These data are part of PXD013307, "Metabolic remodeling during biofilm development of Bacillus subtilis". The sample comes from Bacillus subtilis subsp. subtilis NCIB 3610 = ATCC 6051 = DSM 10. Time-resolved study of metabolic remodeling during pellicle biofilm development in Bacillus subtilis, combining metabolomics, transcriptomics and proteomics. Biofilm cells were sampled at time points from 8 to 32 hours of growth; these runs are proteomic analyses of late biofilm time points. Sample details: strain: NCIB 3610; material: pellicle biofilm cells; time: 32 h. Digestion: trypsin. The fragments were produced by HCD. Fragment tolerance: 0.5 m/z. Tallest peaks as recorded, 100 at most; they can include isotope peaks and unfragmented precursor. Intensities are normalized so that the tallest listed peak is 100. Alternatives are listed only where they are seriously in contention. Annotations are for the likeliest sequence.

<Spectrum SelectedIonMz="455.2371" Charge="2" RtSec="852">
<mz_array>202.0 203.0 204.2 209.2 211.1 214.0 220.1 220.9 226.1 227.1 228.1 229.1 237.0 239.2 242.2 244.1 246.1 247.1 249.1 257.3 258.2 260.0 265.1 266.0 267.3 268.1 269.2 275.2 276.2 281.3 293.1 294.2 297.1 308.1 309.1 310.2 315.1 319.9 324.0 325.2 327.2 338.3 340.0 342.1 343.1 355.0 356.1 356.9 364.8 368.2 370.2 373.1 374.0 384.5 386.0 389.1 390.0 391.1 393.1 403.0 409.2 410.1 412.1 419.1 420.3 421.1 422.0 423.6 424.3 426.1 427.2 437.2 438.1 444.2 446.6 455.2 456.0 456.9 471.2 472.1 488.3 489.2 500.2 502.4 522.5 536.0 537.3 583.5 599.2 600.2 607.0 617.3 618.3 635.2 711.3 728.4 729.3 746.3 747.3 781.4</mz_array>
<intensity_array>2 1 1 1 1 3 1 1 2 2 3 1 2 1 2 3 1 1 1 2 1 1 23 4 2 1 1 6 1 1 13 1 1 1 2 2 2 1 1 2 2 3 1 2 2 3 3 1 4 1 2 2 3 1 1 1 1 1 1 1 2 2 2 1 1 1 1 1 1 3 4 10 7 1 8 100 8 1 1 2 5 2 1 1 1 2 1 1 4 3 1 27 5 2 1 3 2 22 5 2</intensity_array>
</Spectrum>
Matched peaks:
ion	m/z
a(2)+	265.1
y(2)+	275.2
b(2)+	293.1
y(5)++	309.1
parent-H2O++	446.6
y(4)+	488.3
y(4)+ isotope	489.2
y(5)+	617.3
b(5)+	635.2
y(6)+	746.3
y(6)+ isotope	747.3
First choice: YEENVKK
Probability: 99%
Modified residues: none; Molecular formula: C40H64N10O14; Calculated monoisotopic mass: 908.4603 Da; Mass error: -0.8 ppm; Matched intensity: 30%; Bond coverage: 4 of 6; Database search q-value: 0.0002; From protein: Cytidylate kinase (cmk, P38493); Stretches of unproven order: N4-V5